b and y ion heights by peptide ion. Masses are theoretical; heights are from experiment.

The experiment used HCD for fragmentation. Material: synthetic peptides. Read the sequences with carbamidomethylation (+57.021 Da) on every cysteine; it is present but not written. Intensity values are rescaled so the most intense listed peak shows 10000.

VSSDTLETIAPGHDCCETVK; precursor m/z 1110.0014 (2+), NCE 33
1. 147.113 <757> = y1
2. 187.108 <806> = b2
3. 796.333 <1725> = y6
4. 911.360 <1461> = y7
5. 1105.440 <1504> = y9
6. 1202.493 <10000> = y10
7. 1273.530 <4780> = y11
8. 1386.614 <836> = y12
9. 1487.662 <1302> = y13

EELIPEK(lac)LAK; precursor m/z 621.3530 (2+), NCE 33
1. 147.113 <519> = y1
2. 218.150 <114> = y2
3. 259.092 <4070> = b2
4. 331.234 <185> = y3
5. 372.177 <1737> = b3
6. 379.226 <1304> = y6(2+)
7. 531.350 <869> = y4
8. 660.393 <370> = y5
9. 757.445 <10000> = y6
10. 870.529 <1231> = y7
11. 983.614 <610> = y8

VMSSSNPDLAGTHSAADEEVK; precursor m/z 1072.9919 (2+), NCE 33
1. 147.113 <2576> = y1
2. 231.116 <3887> = b2
3. 246.181 <2756> = y2
4. 318.148 <1423> = b3
5. 504.266 <2357> = y4
6. 606.255 <1284> = b6
7. 619.293 <1750> = y5
8. 664.328 <1384> = y13(2+)
9. 690.330 <1225> = y6
10. 721.842 <927> = y14(2+)
11. 761.368 <2764> = y7
12. 770.368 <3455> = y15(2+)
13. 827.389 <1056> = y16(2+)
14. 848.400 <5400> = y8
15. 985.458 <4426> = y9
16. 1086.506 <1893> = y10
17. 1143.528 <7134> = y11
18. 1214.565 <6406> = y12
19. 1327.649 <2483> = y13
20. 1442.676 <1221> = y14
21. 1539.729 <10000> = y15

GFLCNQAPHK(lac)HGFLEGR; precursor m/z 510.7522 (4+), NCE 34
1. 175.119 <3027> = y1
2. 205.097 <3740> = b2
3. 232.140 <4041> = y2
4. 318.181 <667> = b3
5. 361.183 <1819> = y3
6. 408.212 <1008> = y7(2+)
7. 417.219 <779> = y10(3+)
8. 474.267 <2549> = y4
9. 508.270 <1184> = y8(2+)
10. 576.799 <3616> = y9(2+)
11. 621.336 <1362> = y5
12. 625.325 <10000> = y10(2+)
13. 660.844 <3115> = y11(2+)
14. 678.357 <6543> = y6
15. 724.873 <991> = y12(2+)
16. 781.895 <3872> = y13(2+)
17. 815.416 <6533> = y7
18. 1015.532 <4246> = y8
19. 1152.591 <1257> = y9
20. 1249.644 <2832> = y10

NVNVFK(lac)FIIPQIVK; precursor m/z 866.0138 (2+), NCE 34
1. 147.113 <437> = y1
2. 214.119 <4707> = b2
3. 246.181 <556> = y2
4. 328.162 <3894> = b3
5. 359.265 <850> = y3
6. 427.230 <1770> = b4
7. 487.324 <225> = y4
8. 574.298 <388> = b5
9. 579.368 <45> = y9(2+)
10. 584.377 <10000> = y5
11. 697.461 <1895> = y6
12. 774.414 <356> = b6
13. 810.545 <1234> = y7
14. 921.483 <260> = b7
15. 957.613 <2620> = y8
16. 1034.567 <138> = b8
17. 1157.729 <1451> = y9
18. 1304.798 <1624> = y10
19. 1403.866 <321> = y11
20. 1517.909 <328> = y12

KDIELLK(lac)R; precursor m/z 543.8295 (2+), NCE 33
1. 175.119 <5288> = y1
2. 244.129 <243> = b2
3. 357.213 <10000> = b3
4. 375.235 <5327> = y2
5. 488.319 <3101> = y3
6. 601.403 <3127> = y4
7. 730.446 <1267> = y5

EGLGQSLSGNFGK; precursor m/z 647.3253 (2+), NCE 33
1. 147.113 <10000> = y1
2. 187.071 <3447> = b2
3. 204.134 <1838> = y2
4. 300.155 <2004> = b3
5. 357.177 <6411> = b4
6. 465.246 <2249> = y4
7. 522.267 <1270> = y5
8. 609.299 <6406> = y6
9. 722.383 <8208> = y7

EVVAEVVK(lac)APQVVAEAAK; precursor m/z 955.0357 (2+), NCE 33
1. 147.113 <611> = y1
2. 218.150 <509> = y2
3. 229.118 <4441> = b2
4. 289.187 <775> = y3
5. 328.187 <3054> = b3
6. 399.224 <4065> = b4
7. 418.230 <962> = y4
8. 456.761 <91> = y9(2+)
9. 489.267 <2460> = y5
10. 528.266 <4631> = b5
11. 588.335 <1542> = y6
12. 627.335 <2932> = b6
13. 687.404 <915> = y7
14. 726.403 <637> = b7
15. 815.462 <246> = y8
16. 912.515 <10000> = y9
17. 926.519 <200> = b8
18. 983.552 <6675> = y10
19. 997.556 <126> = b9
20. 1183.668 <4546> = y11
21. 1282.737 <3599> = y12
22. 1381.805 <1564> = y13
23. 1510.848 <923> = y14
24. 1581.885 <489> = y15

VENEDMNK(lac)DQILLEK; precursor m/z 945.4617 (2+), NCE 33
1. 147.113 <6060> = y1
2. 229.118 <7812> = b2
3. 276.155 <5386> = y2
4. 343.161 <3293> = b3
5. 389.239 <10000> = y3
6. 502.324 <10000> = y4
7. 587.231 <1670> = b5
8. 615.408 <3772> = y5
9. 743.466 <3372> = y6
10. 858.493 <6660> = y7
11. 895.927 <8462> = y14(2+)
12. 1032.430 <1624> = b8
13. 1058.609 <3857> = y8
14. 1172.652 <5361> = y9
15. 1303.693 <3899> = y10
16. 1418.720 <5142> = y11
17. 1547.762 <1315> = y12
18. 1661.805 <1915> = y13

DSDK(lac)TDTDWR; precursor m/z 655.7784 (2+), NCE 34
1. 175.119 <3108> = y1
2. 203.066 <996> = b2
3. 318.093 <266> = b3
4. 361.198 <10000> = y2
5. 476.225 <677> = y3
6. 497.235 <301> = y7(2+)
7. 518.209 <423> = b4
8. 577.273 <2462> = y4
9. 619.257 <254> = b5
10. 692.300 <3552> = y5
11. 793.348 <7651> = y6
12. 993.464 <2424> = y7
13. 1108.491 <1357> = y8